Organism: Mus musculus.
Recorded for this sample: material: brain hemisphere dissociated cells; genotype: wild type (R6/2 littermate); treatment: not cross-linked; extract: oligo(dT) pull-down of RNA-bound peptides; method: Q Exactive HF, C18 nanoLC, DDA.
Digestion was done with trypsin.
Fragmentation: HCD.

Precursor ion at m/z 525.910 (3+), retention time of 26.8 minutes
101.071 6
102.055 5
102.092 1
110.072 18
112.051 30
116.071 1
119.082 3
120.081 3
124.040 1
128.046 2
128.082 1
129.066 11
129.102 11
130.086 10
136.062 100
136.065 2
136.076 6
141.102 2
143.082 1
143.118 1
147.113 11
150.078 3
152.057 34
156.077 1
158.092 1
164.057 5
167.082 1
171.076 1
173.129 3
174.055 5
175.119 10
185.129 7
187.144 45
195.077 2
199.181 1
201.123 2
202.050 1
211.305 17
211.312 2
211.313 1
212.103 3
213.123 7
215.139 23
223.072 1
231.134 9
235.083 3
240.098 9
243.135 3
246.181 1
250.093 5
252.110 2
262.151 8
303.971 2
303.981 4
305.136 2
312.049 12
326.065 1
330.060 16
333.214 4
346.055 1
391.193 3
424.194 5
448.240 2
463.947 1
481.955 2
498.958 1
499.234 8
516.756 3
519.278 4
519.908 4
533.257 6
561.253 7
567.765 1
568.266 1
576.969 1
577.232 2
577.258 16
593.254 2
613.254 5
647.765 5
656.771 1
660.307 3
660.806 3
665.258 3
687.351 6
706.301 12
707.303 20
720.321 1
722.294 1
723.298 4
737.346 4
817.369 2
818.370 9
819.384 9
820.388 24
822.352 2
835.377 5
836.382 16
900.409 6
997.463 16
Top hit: QQANHPYW(+31.99)ADSVK, 0.90
Molecular formula: C69H98N20O23
Calculated monoisotopic mass: 1574.7114 Da
Bond coverage: 10 of 12
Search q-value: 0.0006
Explained peaks: a1+ 101.07, immonium H 110.07, y1-H2O+ 129.10, y1-NH3+ 130.09, immonium Y 136.08, y1+ 147.11, b2-NH3+ 240.10, y2+ 246.18, y3+ 333.21, b4-H2O+ 424.19, y4+ 448.24, y8++ 499.23, y5+ 519.28, precursor-H2O+++ 519.91, b5-H2O+ 561.25, y9++ 567.77, y9++ isotope 568.27, b10-H2O++ 613.25, b11-H2O++ 656.77, y11++ 660.31, y11++ isotope 660.81, internal PYW(+31.99)AD 665.26, b12-H2O++ 706.30, y6-NH3+ 720.32, y6+ 737.35, b7-NH3+ 822.35, y7+ 900.41, y8+ 997.46